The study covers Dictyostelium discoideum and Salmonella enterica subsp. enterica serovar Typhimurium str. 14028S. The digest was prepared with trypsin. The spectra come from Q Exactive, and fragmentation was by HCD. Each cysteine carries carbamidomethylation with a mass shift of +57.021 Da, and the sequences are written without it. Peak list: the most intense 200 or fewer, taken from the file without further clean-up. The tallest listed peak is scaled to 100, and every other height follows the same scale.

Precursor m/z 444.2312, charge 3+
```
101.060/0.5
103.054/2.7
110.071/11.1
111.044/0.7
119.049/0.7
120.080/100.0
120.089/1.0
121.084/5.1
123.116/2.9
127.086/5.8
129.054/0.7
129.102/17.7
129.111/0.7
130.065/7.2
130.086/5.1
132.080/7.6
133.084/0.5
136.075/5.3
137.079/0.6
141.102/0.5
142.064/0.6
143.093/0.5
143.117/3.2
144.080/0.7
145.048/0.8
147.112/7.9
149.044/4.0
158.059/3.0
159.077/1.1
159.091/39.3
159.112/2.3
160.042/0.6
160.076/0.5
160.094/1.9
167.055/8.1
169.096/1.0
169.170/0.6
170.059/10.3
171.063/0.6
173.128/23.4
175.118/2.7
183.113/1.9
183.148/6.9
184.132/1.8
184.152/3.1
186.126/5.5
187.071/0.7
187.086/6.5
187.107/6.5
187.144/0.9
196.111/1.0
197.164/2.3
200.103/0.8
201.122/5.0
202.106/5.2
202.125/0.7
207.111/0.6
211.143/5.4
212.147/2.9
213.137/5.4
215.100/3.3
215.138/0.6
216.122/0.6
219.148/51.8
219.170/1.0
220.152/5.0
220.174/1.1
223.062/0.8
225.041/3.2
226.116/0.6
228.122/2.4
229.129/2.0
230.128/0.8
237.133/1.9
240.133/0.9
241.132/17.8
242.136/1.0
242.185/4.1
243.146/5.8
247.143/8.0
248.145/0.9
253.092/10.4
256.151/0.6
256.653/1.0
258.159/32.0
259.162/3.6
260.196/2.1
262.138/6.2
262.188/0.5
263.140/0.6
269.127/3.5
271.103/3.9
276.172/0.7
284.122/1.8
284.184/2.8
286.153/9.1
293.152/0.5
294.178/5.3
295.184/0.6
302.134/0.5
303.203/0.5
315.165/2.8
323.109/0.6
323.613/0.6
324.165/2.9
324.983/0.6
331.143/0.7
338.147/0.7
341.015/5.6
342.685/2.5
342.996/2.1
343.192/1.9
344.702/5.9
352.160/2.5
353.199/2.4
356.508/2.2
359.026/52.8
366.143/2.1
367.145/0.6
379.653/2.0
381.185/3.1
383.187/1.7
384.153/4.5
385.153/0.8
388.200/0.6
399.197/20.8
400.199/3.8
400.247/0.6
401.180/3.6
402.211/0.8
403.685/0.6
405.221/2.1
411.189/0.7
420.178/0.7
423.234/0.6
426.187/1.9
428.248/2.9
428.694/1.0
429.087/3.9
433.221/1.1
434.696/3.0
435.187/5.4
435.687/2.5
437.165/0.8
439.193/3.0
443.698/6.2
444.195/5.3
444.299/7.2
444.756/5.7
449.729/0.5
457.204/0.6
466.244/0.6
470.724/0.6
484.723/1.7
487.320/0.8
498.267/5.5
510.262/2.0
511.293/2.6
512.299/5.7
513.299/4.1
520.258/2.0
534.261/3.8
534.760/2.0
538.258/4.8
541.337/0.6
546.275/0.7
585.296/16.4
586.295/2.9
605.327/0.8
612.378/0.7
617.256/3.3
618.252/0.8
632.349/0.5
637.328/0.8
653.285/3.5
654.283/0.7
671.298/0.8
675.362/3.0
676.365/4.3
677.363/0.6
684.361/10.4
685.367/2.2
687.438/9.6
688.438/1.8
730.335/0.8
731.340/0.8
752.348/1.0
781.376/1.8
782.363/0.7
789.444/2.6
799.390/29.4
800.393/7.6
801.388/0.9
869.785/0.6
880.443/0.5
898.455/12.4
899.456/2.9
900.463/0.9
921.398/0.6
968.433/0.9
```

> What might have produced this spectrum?
  FVWVDVSVHDK - 99%

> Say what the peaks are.
110.071 Imm-H
120.080 Imm-F
121.084 Imm-F isotope
129.102 y1-H2O
130.086 y1-NH3
147.112 y1
159.091 Imm-W
159.112 VS-CO internal
169.096 VS-H2O internal
187.107 VS internal
200.103 y3++
215.100 VD internal
219.148 a2
220.152 a2 isotope
229.129 b2-H2O
237.133 VH internal
247.143 b2
248.145 b2 isotope
253.092 HD internal
258.159 VW-CO internal
259.162 VW-CO internal isotope
262.138 y2
263.140 y2 isotope
284.122 DVS-H2O internal
286.153 VW internal
293.152 y5++
302.134 DVS internal
324.165 SVH internal
342.685 y6++
352.160 VHD internal
381.185 y3-H2O
399.197 y3
400.199 y3 isotope
401.180 WVD internal
423.234 VSVH internal
433.221 b3
439.193 SVHD internal
449.729 y8++
498.267 y4
534.261 y9-NH3++
534.760 y9-NH3++ isotope
585.296 y5
586.295 y5 isotope
684.361 y6
685.367 y6 isotope
781.376 y7-H2O
782.363 y7-NH3
799.390 y7
800.393 y7 isotope
880.443 y8-H2O
898.455 y8
899.456 y8 isotope
900.463 y8 2nd isotope

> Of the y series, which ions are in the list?
y1, y2, y3, y4, y5, y6, y7 and y8.

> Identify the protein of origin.
Putative protein disulfide-isomerase DDB_G0275025 (DDB_G0275025, Q869Z0, Dictyostelium discoideum), residues 330 to 340.